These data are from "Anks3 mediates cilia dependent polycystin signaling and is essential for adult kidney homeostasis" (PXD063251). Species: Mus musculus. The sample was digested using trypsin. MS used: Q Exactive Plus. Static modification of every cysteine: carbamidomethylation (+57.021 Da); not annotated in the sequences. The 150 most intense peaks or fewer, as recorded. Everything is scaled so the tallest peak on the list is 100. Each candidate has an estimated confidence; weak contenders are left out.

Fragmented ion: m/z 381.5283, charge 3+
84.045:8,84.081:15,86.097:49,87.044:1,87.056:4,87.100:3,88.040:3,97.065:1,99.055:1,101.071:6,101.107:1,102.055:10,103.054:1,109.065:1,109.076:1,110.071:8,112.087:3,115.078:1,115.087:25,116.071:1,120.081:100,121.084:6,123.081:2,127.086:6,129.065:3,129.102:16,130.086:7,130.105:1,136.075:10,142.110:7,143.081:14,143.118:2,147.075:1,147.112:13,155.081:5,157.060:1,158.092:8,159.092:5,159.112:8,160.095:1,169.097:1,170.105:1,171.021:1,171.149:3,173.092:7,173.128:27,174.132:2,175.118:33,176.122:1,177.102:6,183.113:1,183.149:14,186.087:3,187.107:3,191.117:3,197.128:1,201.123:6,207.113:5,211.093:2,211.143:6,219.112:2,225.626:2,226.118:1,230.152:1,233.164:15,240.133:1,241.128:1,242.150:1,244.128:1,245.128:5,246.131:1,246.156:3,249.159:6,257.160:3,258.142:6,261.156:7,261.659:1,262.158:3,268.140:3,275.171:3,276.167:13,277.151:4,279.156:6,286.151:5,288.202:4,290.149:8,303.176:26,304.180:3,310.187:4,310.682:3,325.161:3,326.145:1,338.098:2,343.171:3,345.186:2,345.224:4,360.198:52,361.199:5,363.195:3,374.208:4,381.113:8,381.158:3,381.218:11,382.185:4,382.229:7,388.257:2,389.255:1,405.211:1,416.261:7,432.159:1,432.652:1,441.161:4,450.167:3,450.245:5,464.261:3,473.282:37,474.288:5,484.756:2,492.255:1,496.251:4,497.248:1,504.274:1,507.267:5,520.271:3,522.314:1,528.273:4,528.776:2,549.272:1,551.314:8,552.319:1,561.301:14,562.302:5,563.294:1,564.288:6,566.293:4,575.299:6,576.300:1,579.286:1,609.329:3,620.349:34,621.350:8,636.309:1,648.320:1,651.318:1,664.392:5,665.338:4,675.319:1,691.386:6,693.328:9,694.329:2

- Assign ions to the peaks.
  175.118 -> y1+, 246.156 -> y2+, 303.176 -> y3+, 450.245 -> y4+, 225.626 -> y4++, 507.267 -> y5+, 564.288 -> y6+, 651.318 -> y7+, 484.756 -> y9++, 528.273 -> y10++, 345.186 -> b3+, 492.255 -> b4+, 579.286 -> b5+, 290.149 -> b5++, 636.309 -> b6+, 693.328 -> b7+, 158.092 -> y1-NH3+, 286.151 -> y3-NH3+, 157.060 -> b2-H2O+, 675.319 -> b7-H2O+, 147.075 -> a2+, 464.261 -> a4+, 665.338 -> a7+, 112.087 -> immonium R-NH3, 120.081 -> immonium F, 121.084 -> immonium F 13C, 176.122 -> y1+ 13C, 304.180 -> y3+ 13C, 528.776 -> y10++ 13C, 694.329 -> b7+ 13C

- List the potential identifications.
  - SSR(me)FSGGFGAR (prob. 90%)